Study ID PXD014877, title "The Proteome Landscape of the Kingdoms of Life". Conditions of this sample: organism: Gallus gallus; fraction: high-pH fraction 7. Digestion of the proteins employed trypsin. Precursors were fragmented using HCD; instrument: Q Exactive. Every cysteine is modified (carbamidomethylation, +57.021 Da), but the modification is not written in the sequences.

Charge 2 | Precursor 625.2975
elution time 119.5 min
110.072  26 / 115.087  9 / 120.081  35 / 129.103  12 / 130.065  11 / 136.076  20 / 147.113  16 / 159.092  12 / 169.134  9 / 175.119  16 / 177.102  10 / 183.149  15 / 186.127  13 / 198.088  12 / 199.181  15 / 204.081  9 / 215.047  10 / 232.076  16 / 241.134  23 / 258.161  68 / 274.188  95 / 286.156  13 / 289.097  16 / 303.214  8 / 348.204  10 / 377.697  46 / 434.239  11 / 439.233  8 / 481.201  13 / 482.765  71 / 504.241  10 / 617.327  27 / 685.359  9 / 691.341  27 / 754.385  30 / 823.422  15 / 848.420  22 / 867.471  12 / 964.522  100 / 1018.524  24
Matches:
* ACGIYYFEVK [0.85]
* something else [0.15]
Mods: only the fixed ones
Intensity explained: 19%
Bonds covered: 5 of 9
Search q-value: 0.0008
Annotated peaks:
120.08  imm F
129.10  y1-H2O
136.08  imm Y
147.11  y1
204.08  a2
232.08  b2
289.10  b3
685.36  y5
848.42  y6
1018.52  y8